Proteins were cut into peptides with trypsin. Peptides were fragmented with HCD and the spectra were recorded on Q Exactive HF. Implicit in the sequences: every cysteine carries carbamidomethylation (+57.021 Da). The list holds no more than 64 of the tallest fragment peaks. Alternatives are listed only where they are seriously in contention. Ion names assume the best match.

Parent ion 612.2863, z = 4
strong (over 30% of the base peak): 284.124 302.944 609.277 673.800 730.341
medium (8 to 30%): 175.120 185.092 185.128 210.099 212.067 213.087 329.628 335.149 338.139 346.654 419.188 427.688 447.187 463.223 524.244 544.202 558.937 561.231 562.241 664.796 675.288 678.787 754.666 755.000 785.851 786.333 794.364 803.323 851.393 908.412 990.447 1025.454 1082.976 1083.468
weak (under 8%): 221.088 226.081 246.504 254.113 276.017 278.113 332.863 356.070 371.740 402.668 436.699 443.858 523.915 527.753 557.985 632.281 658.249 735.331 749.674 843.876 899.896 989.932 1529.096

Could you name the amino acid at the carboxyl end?
Residue: arginine (R).

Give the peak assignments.
y_1 +R 175.12; y_2 +C 335.15; y_5 +APE 632.28; y_7++ +HR 463.22; y_8++ +E 527.75; y_9++ +Y 609.28; y_10++ +E 673.80; y_11++ +I 730.34; y_12++ +Q 794.36; y_13++ +N 851.39; y_14++ +N 908.41; y_15++ +Y 989.93; y_16++ +A 1025.45; y_17++ +D 1082.98; y_18+++ +P 754.67; b_2 +LA 185.13; y_10-H2O++ 664.80; y_12-NH3++ 785.85; y_14-NH3++ 899.90; internal PD-CO 185.09; internal PD 213.09; internal YN 278.11; internal APD 284.12; internal PDAY 447.19; internal PDAYN 561.23; y_18+++ iso1 755.00

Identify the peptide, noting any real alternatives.
LAPDAYNNQIEYEHRAPECR
Confidence: secure, 99%

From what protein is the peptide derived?
Methylcytosine dioxygenase TET2 (TET2, Q6N021), residues 1340 to 1359.

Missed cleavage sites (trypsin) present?
1 (after R15).